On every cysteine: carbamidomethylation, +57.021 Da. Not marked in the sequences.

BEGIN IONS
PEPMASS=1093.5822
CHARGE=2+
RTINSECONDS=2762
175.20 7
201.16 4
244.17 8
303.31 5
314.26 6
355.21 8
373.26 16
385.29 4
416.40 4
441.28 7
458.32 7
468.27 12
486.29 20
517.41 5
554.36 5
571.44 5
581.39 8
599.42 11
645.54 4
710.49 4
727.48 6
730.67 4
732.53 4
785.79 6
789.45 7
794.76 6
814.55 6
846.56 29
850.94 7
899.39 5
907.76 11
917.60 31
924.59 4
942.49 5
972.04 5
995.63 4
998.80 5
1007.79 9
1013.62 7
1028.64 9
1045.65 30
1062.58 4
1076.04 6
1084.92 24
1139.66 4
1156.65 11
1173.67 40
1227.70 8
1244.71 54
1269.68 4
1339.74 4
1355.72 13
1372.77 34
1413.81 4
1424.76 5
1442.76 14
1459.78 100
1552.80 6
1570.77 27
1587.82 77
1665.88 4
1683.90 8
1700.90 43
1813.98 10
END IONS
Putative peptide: TAAELLQSQAQQAGGSQTLKR (99%)
Modifications: none
Precursor mass error: +2.2 ppm
Intensity explained: 90%
Cleavages seen: 19 of 20
Measured neutral mass: 2185.150 Da
Residues the ladder does not order: T1-A2
Identified fragments: {"175.20": "y1 +R", "303.31": "y2 +K", "416.40": "y3 +L", "517.41": "y4 +T", "645.54": "y5 +Q", "732.53": "y6 +S", "789.45": "y7 +G", "846.56": "y8 +G", "917.60": "y9 +A", "1045.65": "y10 +Q", "1173.67": "y11 +Q", "1244.71": "y12 +A", "1372.77": "y13 +Q", "1459.78": "y14 +S", "730.67": "y14 2+", "1587.82": "y15 +Q", "1700.90": "y16 +L", "850.94": "y16 2+", "1813.98": "y17 +L", "907.76": "y17 2+", "972.04": "y18 2+ +E", "1007.79": "y19 2+ +A", "244.17": "b3 +TAA", "373.26": "b4 +E", "486.29": "b5 +L", "599.42": "b6 +L", "727.48": "b7 +Q", "814.55": "b8 +S", "942.49": "b9 +Q", "1013.62": "b10 +A", "1269.68": "b12 +QQ", "1028.64": "y10-NH3", "1156.65": "y11-NH3", "1227.70": "y12-NH3", "1355.72": "y13-NH3", "1442.76": "y14-NH3", "1570.77": "y15-NH3", "1683.90": "y16-NH3", "355.21": "b4-H2O", "468.27": "b5-H2O", "581.39": "b6-H2O", "710.49": "b7-NH3", "924.59": "b9-H2O", "995.63": "b10-H2O", "458.32": "a5", "571.44": "a6", "1084.92": "p-H2O 2+"}

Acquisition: The sample analysed here came from Pogona vitticeps. The digestion used trypsin. Measured on Orbitrap Fusion Lumos. Expect fragment mass errors of up to 0.5 m/z.